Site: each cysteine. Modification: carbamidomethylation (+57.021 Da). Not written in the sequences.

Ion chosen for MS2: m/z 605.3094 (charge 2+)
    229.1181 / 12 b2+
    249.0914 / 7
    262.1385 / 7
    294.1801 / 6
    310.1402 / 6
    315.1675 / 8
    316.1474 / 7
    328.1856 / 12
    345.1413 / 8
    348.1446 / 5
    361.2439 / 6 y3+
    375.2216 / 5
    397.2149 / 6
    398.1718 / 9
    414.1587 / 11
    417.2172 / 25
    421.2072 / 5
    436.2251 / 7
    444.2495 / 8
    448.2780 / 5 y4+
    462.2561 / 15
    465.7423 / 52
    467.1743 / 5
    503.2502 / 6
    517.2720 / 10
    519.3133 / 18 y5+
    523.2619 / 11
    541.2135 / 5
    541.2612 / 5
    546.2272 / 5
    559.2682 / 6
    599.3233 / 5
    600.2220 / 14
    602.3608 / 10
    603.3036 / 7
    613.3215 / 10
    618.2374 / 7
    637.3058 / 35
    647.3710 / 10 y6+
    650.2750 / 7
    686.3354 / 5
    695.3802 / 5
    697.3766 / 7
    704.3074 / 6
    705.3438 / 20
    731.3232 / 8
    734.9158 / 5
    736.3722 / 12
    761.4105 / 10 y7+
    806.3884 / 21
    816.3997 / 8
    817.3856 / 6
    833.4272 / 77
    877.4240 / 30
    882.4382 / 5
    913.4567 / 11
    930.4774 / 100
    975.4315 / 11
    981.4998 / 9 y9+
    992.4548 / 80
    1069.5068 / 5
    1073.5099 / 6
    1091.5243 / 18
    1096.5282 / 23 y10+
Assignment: IDGYNQASTIK
Chance of being right: 90%
Next best: none
Bond coverage: 7 of 10 | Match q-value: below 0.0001 | Neutral mass: 1208.604 Da | Stretches of unproven order: G3-Y4, T9-K11
Probably co-isolated: M(+15.99)EPPVNSFNR, 2+, precursor 603.78. Ions: y4+ (523.2619), y5+ (637.3058), y6+ (736.3722), y7+ (833.4272), y8+ (930.4774)

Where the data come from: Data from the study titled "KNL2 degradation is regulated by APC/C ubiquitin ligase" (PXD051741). Organism of origin: Arabidopsis thaliana. Sample conditions: extract: IgG bead affinity purification, in-gel tryptic digest. Cleaved with trypsin. Instrument = maXis.